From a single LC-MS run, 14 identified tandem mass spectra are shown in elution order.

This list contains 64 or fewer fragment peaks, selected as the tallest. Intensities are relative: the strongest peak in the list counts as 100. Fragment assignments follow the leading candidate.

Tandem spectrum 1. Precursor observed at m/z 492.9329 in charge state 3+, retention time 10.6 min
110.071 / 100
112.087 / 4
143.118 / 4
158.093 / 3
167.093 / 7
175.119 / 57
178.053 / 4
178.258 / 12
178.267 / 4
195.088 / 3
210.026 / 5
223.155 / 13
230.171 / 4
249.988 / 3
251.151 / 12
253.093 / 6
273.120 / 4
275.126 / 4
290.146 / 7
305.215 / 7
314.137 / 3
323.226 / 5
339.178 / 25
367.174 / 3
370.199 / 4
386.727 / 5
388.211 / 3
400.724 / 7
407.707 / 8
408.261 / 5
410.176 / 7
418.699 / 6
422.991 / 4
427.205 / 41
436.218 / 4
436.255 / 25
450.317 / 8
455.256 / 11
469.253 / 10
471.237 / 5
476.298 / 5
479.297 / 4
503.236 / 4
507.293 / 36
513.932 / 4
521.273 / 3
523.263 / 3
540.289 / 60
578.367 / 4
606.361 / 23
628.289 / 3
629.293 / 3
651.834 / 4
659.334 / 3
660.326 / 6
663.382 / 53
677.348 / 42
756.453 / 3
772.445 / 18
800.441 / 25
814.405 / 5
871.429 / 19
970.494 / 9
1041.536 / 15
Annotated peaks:
mz,ion
110.071,Imm-H
112.087,Imm-R-17
158.093,y1-17
167.093,int. GH-28
175.119,y1
195.088,int. GH
223.155,int. HI-28
251.151,int. HI
253.093,int. HD
273.120,y2-17
275.126,int. HH
290.146,y2
305.215,tag ion
339.178,y5(2+)
388.211,int. HHI
400.724,b5(2+)
407.707,y6(2+)
408.261,a1
410.176,y3-17
427.205,y3
436.218,y7(2+)
436.255,b1
469.253,b6(2+)
479.297,a2
503.236,int. HIHD
507.293,b2
521.273,y9(2+)
523.263,y4-17
540.289,y4
578.367,a3
606.361,b3
651.834,b9(2+)
659.334,y5-18
660.326,y5-17
663.382,b4
677.348,y5
772.445,a5
800.441,b5
814.405,y6
871.429,y7
970.494,y8
1041.536,y9
ID: (tmtpro)-MAVGHHIHDR, 99%
Precursor mass error: +1.9 ppm
Protein match: Myeloid leukemia factor 1 (Mlf1, Q9QWV4)

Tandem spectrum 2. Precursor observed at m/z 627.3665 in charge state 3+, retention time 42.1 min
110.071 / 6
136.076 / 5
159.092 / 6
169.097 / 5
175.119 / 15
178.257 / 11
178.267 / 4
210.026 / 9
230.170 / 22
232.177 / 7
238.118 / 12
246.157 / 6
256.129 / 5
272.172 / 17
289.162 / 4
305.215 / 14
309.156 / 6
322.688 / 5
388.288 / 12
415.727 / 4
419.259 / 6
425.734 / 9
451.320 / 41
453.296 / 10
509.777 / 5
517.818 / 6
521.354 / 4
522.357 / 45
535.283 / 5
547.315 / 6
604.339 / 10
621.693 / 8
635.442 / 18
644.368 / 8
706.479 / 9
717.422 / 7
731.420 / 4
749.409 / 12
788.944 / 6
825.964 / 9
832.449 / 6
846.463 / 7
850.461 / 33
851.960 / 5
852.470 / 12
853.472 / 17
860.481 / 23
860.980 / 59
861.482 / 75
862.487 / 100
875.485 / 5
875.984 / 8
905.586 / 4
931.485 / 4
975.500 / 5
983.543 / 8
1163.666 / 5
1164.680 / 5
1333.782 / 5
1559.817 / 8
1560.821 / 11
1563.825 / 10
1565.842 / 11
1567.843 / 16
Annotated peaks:
mz,ion
175.119,y1
289.162,y2
305.215,tag ion
419.259,b1
453.296,y5(2+)
517.818,y6(2+)
547.315,b2
604.339,b3
621.693,parent-17(3+)
717.422,b4
731.420,y10(2+)
846.463,b5
905.586,y5
975.500,b6
1163.666,y7
1164.680,y7+i
1333.782,y9
ID: (tmtpro)-NQGIEEALK(tmtpro)NR, 90%
Precursor mass error: +0.2 ppm
Protein match: Vinculin (Vcl, Q64727)

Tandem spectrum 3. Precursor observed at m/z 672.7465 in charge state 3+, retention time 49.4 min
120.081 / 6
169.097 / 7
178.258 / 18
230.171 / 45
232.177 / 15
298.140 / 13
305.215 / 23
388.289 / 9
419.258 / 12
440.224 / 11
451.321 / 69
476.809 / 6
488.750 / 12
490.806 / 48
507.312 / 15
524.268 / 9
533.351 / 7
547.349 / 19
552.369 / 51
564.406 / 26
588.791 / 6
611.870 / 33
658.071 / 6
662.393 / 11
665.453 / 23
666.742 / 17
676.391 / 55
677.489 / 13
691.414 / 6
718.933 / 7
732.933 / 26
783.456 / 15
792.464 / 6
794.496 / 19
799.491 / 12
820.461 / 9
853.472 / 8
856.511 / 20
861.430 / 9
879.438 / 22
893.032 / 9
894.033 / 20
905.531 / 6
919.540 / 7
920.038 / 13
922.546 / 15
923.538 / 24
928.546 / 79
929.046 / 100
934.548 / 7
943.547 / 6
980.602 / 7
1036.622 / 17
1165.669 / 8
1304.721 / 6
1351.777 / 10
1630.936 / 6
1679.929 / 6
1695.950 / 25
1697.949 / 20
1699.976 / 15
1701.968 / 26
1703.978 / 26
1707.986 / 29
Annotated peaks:
mz,ion
305.215,tag ion
419.258,b1
451.321,y1
490.806,b3(2+)
547.349,b4(2+)
552.369,y2
611.870,b5(2+)
665.453,y3
666.742,parent-18(3+)
676.391,b6(2+)
732.933,b7(2+)
783.456,b8(2+)
794.496,y4
799.491,y8(2+)
905.531,y5-18
923.538,y5
980.602,b3
1036.622,y6
1165.669,y7
1351.777,b6
ID: (tmtpro)-NK(tmtpro)EIEELTK(tmtpro), 99%
Precursor mass error: +4.6 ppm
Protein match: Transforming acidic coiled-coil-containing protein 2 (Tacc2, Q9JJG0)

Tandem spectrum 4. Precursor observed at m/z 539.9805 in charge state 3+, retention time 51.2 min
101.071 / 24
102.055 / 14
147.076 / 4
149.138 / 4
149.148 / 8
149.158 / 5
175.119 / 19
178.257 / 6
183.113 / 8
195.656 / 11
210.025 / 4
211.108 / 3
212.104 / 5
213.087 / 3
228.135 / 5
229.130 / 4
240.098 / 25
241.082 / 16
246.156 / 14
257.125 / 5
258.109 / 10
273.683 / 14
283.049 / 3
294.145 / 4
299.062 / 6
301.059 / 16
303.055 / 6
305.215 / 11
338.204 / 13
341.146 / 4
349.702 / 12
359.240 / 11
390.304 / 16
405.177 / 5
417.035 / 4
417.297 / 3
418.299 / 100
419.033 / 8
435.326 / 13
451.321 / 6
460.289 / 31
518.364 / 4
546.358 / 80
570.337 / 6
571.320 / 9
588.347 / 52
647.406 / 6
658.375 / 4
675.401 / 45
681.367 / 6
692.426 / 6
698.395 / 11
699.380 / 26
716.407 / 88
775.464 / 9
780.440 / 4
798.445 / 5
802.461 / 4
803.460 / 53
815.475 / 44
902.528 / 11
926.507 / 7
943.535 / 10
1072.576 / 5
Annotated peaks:
mz,ion
101.071,Imm-Q
102.055,Imm-E
175.119,y1
228.135,int. QV
229.130,y2-17
240.098,int. QE-18
246.156,y2
257.125,int. QQ
258.109,int. QE
305.215,tag ion
349.702,y6-18(2+)
359.240,y3
390.304,a1
418.299,b1
460.289,y4
518.364,a2
546.358,b2
570.337,y5-18
571.320,y5-17
588.347,y5
647.406,a3
658.375,b3-17
675.401,b3
698.395,y6-18
699.380,y6-17
716.407,y6
775.464,a4
798.445,y7-17
803.460,b4
815.475,y7
902.528,b5
926.507,y8-17
943.535,y8
1072.576,y9
ID: (tmtpro)-IQEQVQQTLAR, 99%
Precursor mass error: +1.6 ppm
Protein match: Plakophilin-2 (Pkp2, Q9CQ73)

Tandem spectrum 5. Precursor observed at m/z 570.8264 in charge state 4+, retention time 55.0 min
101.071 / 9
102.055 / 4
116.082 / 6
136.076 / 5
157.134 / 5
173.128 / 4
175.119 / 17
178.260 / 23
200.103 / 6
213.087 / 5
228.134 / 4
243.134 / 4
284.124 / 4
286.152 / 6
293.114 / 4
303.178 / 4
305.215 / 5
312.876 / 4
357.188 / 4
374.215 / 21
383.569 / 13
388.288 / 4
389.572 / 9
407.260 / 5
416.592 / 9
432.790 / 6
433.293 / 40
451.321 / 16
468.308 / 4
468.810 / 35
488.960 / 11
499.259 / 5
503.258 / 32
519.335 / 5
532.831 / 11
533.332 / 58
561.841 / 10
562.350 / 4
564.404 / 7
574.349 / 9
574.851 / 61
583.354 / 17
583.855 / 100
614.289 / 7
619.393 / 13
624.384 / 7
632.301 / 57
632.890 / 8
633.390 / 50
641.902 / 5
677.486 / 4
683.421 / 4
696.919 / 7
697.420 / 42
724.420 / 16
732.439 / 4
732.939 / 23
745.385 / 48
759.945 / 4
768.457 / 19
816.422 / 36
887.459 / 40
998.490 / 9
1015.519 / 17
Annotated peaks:
mz,ion
101.071,Imm-Q
102.055,Imm-E
175.119,y1
200.103,int. QA
228.134,int. VQ
243.134,int. LE
286.152,y2-17
303.178,y2
305.215,tag ion
357.188,y3-17
374.215,y3
433.293,b2(2+)
468.810,b3(2+)
499.259,y9-18(2+)
503.258,y4
533.332,b4(2+)
574.851,b5-18(2+)
583.855,b5(2+)
614.289,y5-18
624.384,b6-18(2+)
632.301,y5
633.390,b6(2+)
697.420,b7(2+)
724.420,b8-17(2+)
732.939,b8(2+)
745.385,y6
759.945,b9-17(2+)
768.457,b9(2+)
816.422,y7
887.459,y8
998.490,y9-17
1015.519,y9
ID: (tmtpro)-QK(tmtpro)AETVQAALEEAQR, 99%
Precursor mass error: +1.5 ppm
Protein match: Laminin subunit beta-2 (Lamb2, Q61292)

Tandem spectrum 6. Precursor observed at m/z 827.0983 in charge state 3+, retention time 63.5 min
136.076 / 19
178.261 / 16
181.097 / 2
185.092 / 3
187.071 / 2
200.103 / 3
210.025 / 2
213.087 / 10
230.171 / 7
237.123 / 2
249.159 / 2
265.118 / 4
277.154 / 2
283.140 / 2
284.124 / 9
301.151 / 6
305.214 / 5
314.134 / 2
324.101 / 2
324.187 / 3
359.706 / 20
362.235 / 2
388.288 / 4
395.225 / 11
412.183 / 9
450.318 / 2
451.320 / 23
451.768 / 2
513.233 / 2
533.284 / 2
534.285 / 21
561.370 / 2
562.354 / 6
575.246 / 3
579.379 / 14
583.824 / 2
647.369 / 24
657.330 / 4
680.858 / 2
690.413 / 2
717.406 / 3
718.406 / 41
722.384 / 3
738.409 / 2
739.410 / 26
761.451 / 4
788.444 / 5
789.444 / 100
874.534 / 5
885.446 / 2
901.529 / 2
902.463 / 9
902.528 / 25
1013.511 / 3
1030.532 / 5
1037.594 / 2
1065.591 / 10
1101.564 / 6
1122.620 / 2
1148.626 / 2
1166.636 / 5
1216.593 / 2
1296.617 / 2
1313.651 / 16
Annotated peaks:
mz,ion
136.076,Imm-Y
185.092,int. PD-28
187.071,int. DA
200.103,int. AQ
213.087,int. PD
237.123,int. YT-28
249.159,int. IY-28
265.118,int. YT
277.154,int. IY
284.124,int. PDA
305.214,tag ion
314.134,int. TPD
324.101,int. YC(cam)
362.235,b1
412.183,int. PDAQ
451.320,y1
534.285,b3
561.370,y2-18
562.354,y2-17
575.246,int. PDAQY
579.379,y2
647.369,b4
657.330,y8(2+)
690.413,a5
718.406,b5
722.384,y3-17
739.410,y3
761.451,a6
789.444,b6
874.534,a7
885.446,y4-17
902.528,b7
1013.511,y5-17
1030.532,y5
1037.594,a8
1065.591,b8
1101.564,y6
1148.626,b9-18
1166.636,b9
1216.593,y7
1296.617,y8-17
1313.651,y8
ID: (tmtpro)-GGDLAAIYTPDAQYC(cam)QK(tmtpro), 99%
Precursor mass error: +0.8 ppm
Protein match: Plasma kallikrein (Klkb1, P26262)

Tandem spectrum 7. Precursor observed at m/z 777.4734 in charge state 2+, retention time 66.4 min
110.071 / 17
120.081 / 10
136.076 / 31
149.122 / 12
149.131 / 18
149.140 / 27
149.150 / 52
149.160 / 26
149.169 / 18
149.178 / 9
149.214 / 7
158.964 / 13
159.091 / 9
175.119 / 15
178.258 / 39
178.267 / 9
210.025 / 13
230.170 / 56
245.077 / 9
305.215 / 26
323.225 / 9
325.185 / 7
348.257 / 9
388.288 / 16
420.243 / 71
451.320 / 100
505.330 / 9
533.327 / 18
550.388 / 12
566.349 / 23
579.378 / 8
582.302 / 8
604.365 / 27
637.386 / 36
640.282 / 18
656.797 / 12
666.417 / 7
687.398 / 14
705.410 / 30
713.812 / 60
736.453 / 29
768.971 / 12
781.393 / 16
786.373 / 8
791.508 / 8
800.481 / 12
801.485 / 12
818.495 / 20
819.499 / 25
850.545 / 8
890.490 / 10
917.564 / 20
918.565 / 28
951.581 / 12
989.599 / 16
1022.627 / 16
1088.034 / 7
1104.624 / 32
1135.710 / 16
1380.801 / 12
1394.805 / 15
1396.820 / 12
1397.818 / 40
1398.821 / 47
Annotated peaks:
mz,ion
305.215,tag ion
420.243,b1
451.320,y1
505.330,a2
533.327,b2
566.349,y2
604.365,b3
637.386,y3
687.398,b4-18
705.410,b4
736.453,y4
800.481,b5-18
818.495,b5
917.564,b6
ID: (tmtpro)-DIATIVADK(tmtpro), 99%
Precursor mass error: +0.1 ppm
Protein match: Ribosome maturation protein SBDS (Sbds, P70122)

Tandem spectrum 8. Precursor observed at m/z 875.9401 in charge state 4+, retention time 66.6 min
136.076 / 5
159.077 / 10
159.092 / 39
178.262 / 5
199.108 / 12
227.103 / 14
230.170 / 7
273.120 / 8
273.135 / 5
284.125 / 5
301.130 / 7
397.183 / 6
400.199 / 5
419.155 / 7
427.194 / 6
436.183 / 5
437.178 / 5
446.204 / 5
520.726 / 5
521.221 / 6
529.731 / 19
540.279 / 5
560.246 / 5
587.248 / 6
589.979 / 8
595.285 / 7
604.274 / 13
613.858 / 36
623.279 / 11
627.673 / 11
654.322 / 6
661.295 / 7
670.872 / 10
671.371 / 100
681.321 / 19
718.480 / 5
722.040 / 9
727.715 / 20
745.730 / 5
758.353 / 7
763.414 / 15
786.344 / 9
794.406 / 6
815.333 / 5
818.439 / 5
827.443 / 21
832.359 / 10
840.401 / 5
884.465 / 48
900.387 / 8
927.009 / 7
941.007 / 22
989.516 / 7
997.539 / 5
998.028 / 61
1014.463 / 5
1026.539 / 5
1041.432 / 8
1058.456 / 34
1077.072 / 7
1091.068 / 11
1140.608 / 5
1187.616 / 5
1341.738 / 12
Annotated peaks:
mz,ion
136.076,Imm-Y
159.077,y2-64
159.092,Imm-W
199.108,int. PE-28
227.103,int. PE
273.120,y3-64
273.135,int. NW-28
284.125,int. PEG
301.130,int. NW
400.199,int. NWV
427.194,int. PSQN
436.183,y4-64
446.204,int. PAYN
540.279,int. PSQNI
604.274,y6-64
613.858,b5(2+)
654.322,int. PSQNIN
661.295,y7-64
671.371,b6(2+)
681.321,b3
763.414,b8(2+)
794.406,b4
818.439,b9-18(2+)
827.443,b9(2+)
832.359,y10-64
884.465,b10(2+)
941.007,b11(2+)
989.516,b12-17(2+)
998.028,b12(2+)
1058.456,y12-64
1091.068,b13(2+)
1140.608,b14(2+)
1341.738,b6
ID: (tmtpro)-TC(cam)DIK(tmtpro)DPSQNINWVVPEGGGGPAYNGM(ox), 90%
Precursor mass error: +9.0 ppm
Protein match: Electron transfer flavoprotein-ubiquinone oxidoreductase, mitochondrial (Etfdh, Q921G7)

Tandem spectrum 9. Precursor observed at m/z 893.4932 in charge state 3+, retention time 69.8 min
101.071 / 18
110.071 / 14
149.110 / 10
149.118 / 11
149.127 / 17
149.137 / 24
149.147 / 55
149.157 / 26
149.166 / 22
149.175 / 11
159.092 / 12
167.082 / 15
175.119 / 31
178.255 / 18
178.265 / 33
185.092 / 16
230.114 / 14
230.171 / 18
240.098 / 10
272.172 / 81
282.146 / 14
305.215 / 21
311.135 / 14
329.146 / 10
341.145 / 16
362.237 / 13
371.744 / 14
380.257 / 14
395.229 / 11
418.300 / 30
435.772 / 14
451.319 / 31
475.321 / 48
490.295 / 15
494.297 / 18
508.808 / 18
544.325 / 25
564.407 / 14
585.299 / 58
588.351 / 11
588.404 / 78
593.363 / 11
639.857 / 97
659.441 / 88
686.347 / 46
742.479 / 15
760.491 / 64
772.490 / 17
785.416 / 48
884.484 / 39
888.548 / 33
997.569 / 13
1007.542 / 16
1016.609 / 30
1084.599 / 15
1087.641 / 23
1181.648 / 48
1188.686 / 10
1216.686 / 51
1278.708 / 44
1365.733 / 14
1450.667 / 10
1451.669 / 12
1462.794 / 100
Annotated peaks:
mz,ion
101.071,Imm-Q
167.082,int. PS-18
175.119,y1
185.092,int. PS
230.114,int. TQ
272.172,y2
282.146,int. PSP
305.215,tag ion
311.135,int. QAE-18
329.146,int. QAE
362.237,b1
395.229,int. PPSI
475.321,b2
494.297,int. PPSIV
585.299,y5
588.404,b3
593.363,int. PPSIVV
639.857,y12(2+)
659.441,b4
686.347,y6
742.479,b5-18
760.491,b5
785.416,y7
884.484,y8
888.548,b6
997.569,y9
1016.609,b7
1084.599,y10
1087.641,b8
1181.648,y11
1188.686,a9
1216.686,b9
1278.708,y12
1365.733,y13
1462.794,y14
ID: (tmtpro)-GLLATQQAEPSPPSIVVTPSEPR, 99%
Precursor mass error: -1.3 ppm
Protein match: Striated muscle-specific serine/threonine-protein kinase (Speg, Q62407)

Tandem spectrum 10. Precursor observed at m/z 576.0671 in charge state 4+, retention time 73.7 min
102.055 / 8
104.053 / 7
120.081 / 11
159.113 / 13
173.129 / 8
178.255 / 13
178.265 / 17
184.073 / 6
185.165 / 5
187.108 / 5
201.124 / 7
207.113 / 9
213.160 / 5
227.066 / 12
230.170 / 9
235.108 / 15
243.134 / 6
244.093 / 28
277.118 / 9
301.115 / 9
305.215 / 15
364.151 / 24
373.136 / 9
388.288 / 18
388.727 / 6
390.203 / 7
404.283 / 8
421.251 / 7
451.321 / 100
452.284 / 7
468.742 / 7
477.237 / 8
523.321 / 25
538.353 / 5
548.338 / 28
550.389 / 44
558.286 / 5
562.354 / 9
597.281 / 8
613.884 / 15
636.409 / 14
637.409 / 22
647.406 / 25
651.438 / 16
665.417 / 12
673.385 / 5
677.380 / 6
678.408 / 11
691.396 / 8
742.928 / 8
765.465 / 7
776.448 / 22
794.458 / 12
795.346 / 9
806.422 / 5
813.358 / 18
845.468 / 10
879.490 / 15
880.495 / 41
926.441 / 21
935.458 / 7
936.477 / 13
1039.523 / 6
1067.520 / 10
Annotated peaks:
mz,ion
102.055,Imm-E
104.053,Imm-M
301.115,int. AND
305.215,tag ion
404.283,b1
451.321,y1
548.338,b3
550.389,y2
647.406,b4
651.438,y3
776.448,b5
936.477,b6
1039.523,a7
1067.520,b7
ID: (tmtpro)-VSGVEC(cam)MIVANDATVK(tmtpro), 99%
Precursor mass error: +1.2 ppm
Protein match: Methylcrotonoyl-CoA carboxylase beta chain, mitochondrial (Mccc2, Q3ULD5)

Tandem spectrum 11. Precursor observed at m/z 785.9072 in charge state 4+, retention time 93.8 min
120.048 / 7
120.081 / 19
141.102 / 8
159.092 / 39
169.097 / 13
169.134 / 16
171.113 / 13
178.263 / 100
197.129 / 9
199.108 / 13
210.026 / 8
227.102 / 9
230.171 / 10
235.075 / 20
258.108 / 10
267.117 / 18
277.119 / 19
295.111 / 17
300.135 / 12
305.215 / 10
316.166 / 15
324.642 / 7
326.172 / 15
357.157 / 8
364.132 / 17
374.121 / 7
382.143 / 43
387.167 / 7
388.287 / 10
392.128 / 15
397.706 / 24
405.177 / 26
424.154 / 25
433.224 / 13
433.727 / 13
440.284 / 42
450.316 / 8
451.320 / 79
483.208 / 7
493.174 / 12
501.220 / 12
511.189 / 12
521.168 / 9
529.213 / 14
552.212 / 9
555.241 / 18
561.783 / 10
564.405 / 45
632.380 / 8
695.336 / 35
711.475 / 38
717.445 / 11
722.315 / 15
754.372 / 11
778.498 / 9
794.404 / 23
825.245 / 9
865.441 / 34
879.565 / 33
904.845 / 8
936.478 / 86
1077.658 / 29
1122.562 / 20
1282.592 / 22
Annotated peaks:
mz,ion
120.081,Imm-F
141.102,int. PA-28
159.092,Imm-W
169.097,int. PA
169.134,int. PV-28
171.113,int. VA
197.129,int. PV
199.108,int. PT
305.215,tag ion
316.166,int. PAF
326.172,int. PVE
357.157,int. C(cam)PV
440.284,y5(2+)
451.320,y1
555.241,int. PVEND
564.405,y2
695.336,b3
711.475,y3
794.404,b4
865.441,b5
879.565,y5
936.478,b6
1077.658,y7
1122.562,b7
1282.592,b8
ID: (tmtpro)-TC(cam)EVAAWC(cam)PVENDAGVPTPAFLK(tmtpro), 99%
Precursor mass error: +0.9 ppm
Protein match: P2X purinoceptor 4 (P2rx4, Q9JJX6)

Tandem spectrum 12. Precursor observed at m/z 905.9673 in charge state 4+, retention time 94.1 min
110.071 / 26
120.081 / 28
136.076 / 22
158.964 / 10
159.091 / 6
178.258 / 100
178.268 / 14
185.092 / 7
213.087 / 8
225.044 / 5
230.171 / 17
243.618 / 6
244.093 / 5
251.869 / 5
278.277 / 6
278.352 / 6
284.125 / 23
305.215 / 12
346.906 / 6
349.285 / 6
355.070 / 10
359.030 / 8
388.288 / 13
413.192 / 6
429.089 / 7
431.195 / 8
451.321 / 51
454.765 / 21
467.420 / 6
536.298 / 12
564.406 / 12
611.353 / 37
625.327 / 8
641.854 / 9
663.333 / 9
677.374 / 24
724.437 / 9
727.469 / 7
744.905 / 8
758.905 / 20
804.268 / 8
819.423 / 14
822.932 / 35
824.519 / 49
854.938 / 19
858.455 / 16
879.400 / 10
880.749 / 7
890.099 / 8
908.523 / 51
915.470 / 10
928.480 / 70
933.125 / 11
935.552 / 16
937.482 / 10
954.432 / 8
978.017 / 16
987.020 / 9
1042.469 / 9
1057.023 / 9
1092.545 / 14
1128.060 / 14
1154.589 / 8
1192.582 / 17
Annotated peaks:
mz,ion
110.071,Imm-H
120.081,Imm-F
136.076,Imm-Y
185.092,int. PS
213.087,int. PD
244.093,int. QD
284.125,int. PDA
305.215,tag ion
431.195,int. FPDA
451.321,y1
454.765,y5(2+)
536.298,y6(2+)
611.353,y2
641.854,b8(2+)
677.374,b9(2+)
724.437,y3
758.905,b10(2+)
822.932,b11(2+)
858.455,b12(2+)
908.523,y5
928.480,b14-18(2+)
937.482,b14(2+)
978.017,b15-18(2+)
987.020,b15(2+)
ID: (tmtpro)-ELILEHQDAYQAGTVFPDAFYPSIC(cam)K(tmtpro), 90%
Precursor mass error: -3.2 ppm
Protein match: Phosphatidylinositol-glycan-specific phospholipase D (Gpld1, O70362)
Apparently also in the isolation window: (tmtpro)-NEDSEYYK(tmtpro)AFQEAAEHFQPYIK(tmtpro), charge 4, m/z 905.72; its peaks: y2 564.406, b3 663.333, y3 727.469, y4 824.519, b5 879.400, b6 1042.469

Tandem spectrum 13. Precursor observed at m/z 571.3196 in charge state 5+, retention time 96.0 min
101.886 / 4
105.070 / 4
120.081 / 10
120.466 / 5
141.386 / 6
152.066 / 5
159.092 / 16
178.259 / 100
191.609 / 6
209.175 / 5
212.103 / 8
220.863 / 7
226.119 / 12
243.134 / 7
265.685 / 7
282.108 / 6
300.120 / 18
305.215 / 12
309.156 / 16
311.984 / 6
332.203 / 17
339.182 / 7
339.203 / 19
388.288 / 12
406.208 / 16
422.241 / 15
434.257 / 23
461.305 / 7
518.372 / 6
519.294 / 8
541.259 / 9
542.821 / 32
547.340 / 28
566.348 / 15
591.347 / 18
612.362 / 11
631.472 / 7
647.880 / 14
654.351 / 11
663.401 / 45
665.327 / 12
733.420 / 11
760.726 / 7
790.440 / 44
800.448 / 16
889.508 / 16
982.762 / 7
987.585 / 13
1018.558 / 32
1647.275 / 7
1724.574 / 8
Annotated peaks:
mz,ion
159.092,Imm-W
212.103,int. PN
282.108,int. PSD-18
300.120,int. PSD
305.215,tag ion
309.156,int. PPN
332.203,y3(2+)
339.203,int. QIP
406.208,int. PPPN
422.241,int. PPNL
434.257,b1
519.294,int. PPPNL
541.259,int. PSDLQ
542.821,y7(2+)
547.340,b2
566.348,y2
591.347,y8(2+)
647.880,y9(2+)
654.351,int. PSDLQI
663.401,y3
733.420,b3
790.440,b4
889.508,b5
987.585,y6
1018.558,b6
ID: (tmtpro)-EIWGVEPSDLQIPPPNLPK(tmtpro)D, 99%
Precursor mass error: -0.0 ppm
Protein match: Glycogen phosphorylase, brain form (Pygb, Q8CI94)

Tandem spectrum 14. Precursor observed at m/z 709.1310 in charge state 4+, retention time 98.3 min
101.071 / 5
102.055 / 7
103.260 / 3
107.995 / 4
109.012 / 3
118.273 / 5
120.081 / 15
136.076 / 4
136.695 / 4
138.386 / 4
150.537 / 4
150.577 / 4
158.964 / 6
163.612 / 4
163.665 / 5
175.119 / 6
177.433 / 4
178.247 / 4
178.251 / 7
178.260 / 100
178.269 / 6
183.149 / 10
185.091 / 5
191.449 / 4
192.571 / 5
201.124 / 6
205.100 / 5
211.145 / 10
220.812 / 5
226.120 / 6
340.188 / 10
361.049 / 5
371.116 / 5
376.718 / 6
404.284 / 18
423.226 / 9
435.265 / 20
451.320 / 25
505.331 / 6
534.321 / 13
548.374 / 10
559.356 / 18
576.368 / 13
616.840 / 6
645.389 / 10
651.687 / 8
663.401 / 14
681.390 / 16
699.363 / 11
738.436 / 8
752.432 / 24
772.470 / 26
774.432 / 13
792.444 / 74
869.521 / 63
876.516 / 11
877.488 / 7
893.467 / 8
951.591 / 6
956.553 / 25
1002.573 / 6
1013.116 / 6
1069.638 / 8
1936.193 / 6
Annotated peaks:
mz,ion
102.055,Imm-E
175.119,y1
183.149,int. PL-28
185.091,int. SP
201.124,int. LS
211.145,int. PL
340.188,int. EPL
404.284,b1
435.265,y9(2+)
505.331,b2
548.374,a3
559.356,y5
576.368,b3
645.389,b4-18
663.401,b4
772.470,y8
774.432,b5-18
792.444,b5
869.521,y9
956.553,y10
1002.573,b7
1069.638,y11
ID: (tmtpro)-VTASEPLETMGSEGALSPGGVASLLR, 90%
Precursor mass error: +3.0 ppm
Protein match: Complement C4-B (C4b, P01029)

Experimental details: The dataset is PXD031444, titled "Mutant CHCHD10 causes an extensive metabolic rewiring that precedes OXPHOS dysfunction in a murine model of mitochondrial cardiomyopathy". The sample derives from Mus musculus. Conditions of this sample: material: heart. The protease used was trypsin. How were the spectra acquired? On Orbitrap Fusion Lumos, using HCD.